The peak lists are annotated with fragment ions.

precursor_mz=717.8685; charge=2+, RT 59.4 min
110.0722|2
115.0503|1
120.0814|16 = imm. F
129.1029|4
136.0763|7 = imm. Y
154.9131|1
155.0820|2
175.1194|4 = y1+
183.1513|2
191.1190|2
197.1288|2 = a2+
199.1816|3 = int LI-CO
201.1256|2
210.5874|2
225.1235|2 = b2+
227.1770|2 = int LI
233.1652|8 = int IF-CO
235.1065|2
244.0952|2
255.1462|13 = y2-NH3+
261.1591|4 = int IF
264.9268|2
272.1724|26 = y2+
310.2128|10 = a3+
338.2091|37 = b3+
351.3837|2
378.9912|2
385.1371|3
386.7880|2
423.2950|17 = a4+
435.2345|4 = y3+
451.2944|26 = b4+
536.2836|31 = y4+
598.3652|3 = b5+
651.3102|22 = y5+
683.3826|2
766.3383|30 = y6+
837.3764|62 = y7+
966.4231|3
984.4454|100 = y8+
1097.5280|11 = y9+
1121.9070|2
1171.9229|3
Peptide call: [Gln->pyro-Glu]-QLIIFADDTYPR
Estimated confidence: 99%
Competing matches: none close
Bonds covered: 10 of 11
Source protein: Splicing factor 3B subunit 3 (SF3B3, Q15393)
Protein positions: 1020-1031
Observed mass: 1433.722 Da

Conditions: Organism(s): Homo sapiens. MS/MS fragmentation: HCD.